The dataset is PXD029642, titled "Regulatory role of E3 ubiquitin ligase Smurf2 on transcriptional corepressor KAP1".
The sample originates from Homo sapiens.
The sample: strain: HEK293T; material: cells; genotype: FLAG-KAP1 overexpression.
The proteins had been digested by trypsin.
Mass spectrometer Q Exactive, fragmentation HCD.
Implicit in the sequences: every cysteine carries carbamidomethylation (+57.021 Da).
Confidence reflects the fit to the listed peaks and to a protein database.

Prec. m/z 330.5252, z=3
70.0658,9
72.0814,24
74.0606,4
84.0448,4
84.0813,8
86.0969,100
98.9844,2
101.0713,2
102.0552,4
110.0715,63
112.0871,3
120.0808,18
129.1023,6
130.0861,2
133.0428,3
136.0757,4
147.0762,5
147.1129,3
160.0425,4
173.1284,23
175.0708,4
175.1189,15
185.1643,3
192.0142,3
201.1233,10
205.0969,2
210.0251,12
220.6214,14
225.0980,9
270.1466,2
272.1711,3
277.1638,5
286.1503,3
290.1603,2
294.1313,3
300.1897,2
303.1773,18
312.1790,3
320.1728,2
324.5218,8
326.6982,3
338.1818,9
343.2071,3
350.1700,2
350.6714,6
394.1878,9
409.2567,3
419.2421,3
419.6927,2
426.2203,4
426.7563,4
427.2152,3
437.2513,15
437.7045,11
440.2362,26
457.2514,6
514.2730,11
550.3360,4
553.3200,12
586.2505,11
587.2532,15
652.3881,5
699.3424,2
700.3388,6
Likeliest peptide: HSLVLHQR (99%)
PTMs: none | Monoisotopic mass: 988.5566 Da | Bonds covered: 7 of 7 | Source protein: Zinc finger protein 776 (ZNF776, Q68DI1) | Organism: Homo sapiens
Interpreted peaks: imm(V) at 72.0814; imm(Q-NH3) at 84.0448; imm(L/I) at 86.0969; imm(Q) at 101.0713; imm(H) at 110.0715; imm(R-NH3) at 112.0871; int(SL-CO) at 173.1284; y1 at 175.1189; int(SL) at 201.1233; y3^2+ at 220.6214; b2 at 225.0980; y4^2+ at 277.1638; y2-NH3 at 286.1503; int(SLV) at 300.1897; y2 at 303.1773; b3-H2O at 320.1728; prec-H2O^3+ at 324.5218; y5^2+ at 326.6982; b3 at 338.1818; a4 at 409.2567; b4-H2O at 419.2421; y7^2+ at 426.7563; b4 at 437.2513; y3 at 440.2362; b5 at 550.3360; y4 at 553.3200; y5 at 652.3881